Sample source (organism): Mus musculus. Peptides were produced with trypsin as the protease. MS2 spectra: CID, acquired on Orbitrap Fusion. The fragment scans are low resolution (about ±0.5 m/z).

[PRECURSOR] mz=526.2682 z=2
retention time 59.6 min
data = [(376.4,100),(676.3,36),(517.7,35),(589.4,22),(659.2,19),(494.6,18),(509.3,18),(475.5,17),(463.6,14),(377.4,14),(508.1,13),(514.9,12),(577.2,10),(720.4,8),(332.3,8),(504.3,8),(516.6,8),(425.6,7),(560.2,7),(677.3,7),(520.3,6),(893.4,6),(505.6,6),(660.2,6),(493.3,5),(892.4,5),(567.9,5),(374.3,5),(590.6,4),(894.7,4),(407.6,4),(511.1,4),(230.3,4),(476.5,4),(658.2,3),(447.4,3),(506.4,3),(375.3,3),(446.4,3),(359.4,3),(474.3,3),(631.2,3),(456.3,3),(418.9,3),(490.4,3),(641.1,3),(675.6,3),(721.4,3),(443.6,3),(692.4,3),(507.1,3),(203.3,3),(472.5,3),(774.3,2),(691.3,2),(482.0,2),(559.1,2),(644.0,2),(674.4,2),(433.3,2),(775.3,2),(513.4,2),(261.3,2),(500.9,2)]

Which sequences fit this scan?
1. SDEMNVK[TMT6plex] - 95%

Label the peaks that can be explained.
203.3 = b2, 332.3 = b3, 359.4 = y1-NH3, 376.4 = y1, 377.4 = y1 isotope, 475.5 = y2, 476.5 = y2 isotope, 517.7 = precursor-H2O++, 560.2 = b5-NH3, 577.2 = b5, 589.4 = y3, 590.6 = y3 isotope, 658.2 = b6-H2O, 659.2 = b6-NH3, 660.2 = b6-NH3 isotope, 676.3 = b6, 677.3 = b6 isotope, 720.4 = y4, 721.4 = y4 isotope

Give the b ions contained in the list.
b2, b3, b5 and b6.